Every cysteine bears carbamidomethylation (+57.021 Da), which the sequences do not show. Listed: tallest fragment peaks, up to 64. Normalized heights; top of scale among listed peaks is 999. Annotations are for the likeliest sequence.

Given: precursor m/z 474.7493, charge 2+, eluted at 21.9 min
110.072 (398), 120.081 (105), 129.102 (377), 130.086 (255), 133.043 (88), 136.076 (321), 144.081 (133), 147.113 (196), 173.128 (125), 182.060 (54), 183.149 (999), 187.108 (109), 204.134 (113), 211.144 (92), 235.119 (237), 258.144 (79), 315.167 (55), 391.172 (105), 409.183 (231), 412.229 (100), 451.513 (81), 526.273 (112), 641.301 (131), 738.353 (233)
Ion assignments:
  147.113 y1 +K
  412.229 y3 +HQ
  526.273 y4 +N
  641.301 y5 +D
  738.353 y6 +P
  211.144 b2 +PI
  129.102 y1-H2O
  130.086 y1-NH3
  258.144 y2-NH3
  183.149 a2
  110.072 Imm-H
Candidate: PIPDNHQK (very high)
Modified residues: none; Elemental formula: C41H65N13O13; Calculated mass: 947.4825 Da; Backbone bonds with an ion: 5 of 7; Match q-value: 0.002; Source protein: Immunoglobulin gamma 1 heavy chain constant region (IGHC1, Q95M34); Protein's organism: Equus caballus; Precursor neutral mass: 947.484 Da; Peptide ends: one end was not made by the enzyme; Residues the ladder does not order: P1-I2, H6-Q7

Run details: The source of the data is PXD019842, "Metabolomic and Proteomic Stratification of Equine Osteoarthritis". Sample from Equus caballus. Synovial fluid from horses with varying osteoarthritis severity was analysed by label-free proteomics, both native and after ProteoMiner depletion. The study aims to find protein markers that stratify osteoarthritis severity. The sample: material: synovial fluid; extract: native (no depletion). Proteins were subjected to digestion with trypsin. Mass spectrometer: Q Exactive.